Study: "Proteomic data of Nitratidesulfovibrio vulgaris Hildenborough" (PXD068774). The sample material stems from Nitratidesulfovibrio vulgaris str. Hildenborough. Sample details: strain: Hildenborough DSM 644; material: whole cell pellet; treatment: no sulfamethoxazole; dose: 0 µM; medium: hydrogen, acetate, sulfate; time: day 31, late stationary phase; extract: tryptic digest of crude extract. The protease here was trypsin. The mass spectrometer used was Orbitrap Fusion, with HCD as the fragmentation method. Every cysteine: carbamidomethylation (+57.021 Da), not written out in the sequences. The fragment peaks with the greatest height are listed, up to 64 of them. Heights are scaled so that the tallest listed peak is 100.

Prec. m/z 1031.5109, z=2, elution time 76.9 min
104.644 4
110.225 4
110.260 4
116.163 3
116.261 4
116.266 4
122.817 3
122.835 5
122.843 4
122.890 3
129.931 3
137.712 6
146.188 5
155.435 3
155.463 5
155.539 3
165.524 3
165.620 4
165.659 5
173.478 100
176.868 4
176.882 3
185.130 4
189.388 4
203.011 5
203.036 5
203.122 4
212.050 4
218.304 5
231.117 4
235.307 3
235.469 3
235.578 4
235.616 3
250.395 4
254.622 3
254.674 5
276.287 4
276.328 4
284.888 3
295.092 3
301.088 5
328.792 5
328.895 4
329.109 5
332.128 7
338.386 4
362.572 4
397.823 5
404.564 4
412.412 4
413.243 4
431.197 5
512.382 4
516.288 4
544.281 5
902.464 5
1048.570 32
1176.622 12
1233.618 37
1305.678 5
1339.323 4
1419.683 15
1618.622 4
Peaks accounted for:
* 203.12 = a2
* 231.12 = b2
* 431.20 = b4
* 516.29 = a5
* 544.28 = b5
* 902.46 = y8
* 1233.62 = y11
* 1419.68 = y13
Proposed sequence: VMEALVADPAYAEDTTPLR (prob. 0.90)
Mods: none
Chemical formula: C90H144N22O31S
Matched intensity: 17%
Organism: Nitratidesulfovibrio vulgaris
Order taken from the database: V1-M2, E3-A4, A7-D8, P9-Y11, A12-R19